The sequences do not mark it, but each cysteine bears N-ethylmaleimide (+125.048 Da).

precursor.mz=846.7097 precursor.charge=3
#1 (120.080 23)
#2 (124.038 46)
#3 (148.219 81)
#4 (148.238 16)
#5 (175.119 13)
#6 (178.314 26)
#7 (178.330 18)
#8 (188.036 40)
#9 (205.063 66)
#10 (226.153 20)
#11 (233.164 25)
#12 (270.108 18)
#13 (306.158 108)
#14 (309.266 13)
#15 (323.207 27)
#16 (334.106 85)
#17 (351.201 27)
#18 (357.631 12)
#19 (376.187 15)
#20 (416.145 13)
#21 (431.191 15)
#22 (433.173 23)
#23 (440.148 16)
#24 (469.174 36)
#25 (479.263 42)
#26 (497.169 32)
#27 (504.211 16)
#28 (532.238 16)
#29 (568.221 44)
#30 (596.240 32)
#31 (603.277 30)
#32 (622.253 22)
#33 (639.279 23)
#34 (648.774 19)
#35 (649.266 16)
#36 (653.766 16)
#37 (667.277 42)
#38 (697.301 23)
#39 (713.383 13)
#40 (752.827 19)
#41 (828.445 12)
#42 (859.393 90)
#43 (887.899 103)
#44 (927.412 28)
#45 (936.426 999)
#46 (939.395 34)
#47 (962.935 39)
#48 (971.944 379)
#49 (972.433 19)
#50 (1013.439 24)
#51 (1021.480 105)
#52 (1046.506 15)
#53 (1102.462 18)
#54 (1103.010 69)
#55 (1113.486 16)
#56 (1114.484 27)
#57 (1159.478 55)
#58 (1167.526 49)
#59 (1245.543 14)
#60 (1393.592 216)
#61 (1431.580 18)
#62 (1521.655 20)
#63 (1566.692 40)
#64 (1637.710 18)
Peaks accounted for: y1 at 175.119, b2 at 205.063, b3-CH4SO at 270.108, y2 at 306.158, b3 at 334.106, internal-PGPV at 351.201, y8-NH3 2+ at 433.173, internal-M(ox)EY at 440.148, a4 at 469.174, internal-PGPVQ at 479.263, b4 at 497.169, b5-CH4SO at 532.238, b5 at 596.240, b6-CH4SO at 603.277, a6 at 639.279, y12 2+ at 648.774, b6-H2O at 649.266, b6 at 667.277, y13 2+ at 697.301, y16 2+ at 859.393, y17 2+ at 887.899, y18-H2O 2+ at 927.412, y18 2+ at 936.426, y9 at 939.395, y19-H2O 2+ at 962.935, y19 2+ at 971.944, y20 2+ at 1021.480, y10 at 1102.462, y21 2+ at 1103.010, y11 at 1159.478, y22 2+ at 1167.526, y13 at 1393.592, y14 at 1521.655
Candidate: GM(ox)EYVAPGPVQPHGYGSGYGPDMR (confidence 99%)
Molecular formula: C111H160N30O35S2; Monoisotopic mass: 2537.1104 Da; Error: -1.2 ppm; Observed mass: 2537.107 Da; Residues the ladder does not order: G1-M2, P9-V10, G16-D22

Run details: The study covers Yarrowia lipolytica and Rhodotorula toruloides. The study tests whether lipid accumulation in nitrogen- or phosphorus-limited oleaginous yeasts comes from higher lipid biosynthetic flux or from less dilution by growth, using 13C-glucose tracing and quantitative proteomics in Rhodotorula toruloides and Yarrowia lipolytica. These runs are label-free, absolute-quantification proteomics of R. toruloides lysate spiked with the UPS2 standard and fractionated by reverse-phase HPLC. Recorded for this sample: strain: IFO0880; material: cells; method: label-free data-dependent acquisition, Orbitrap Fusion Lumos. The proteins underwent trypsin digestion. Method used for fragmentation: HCD.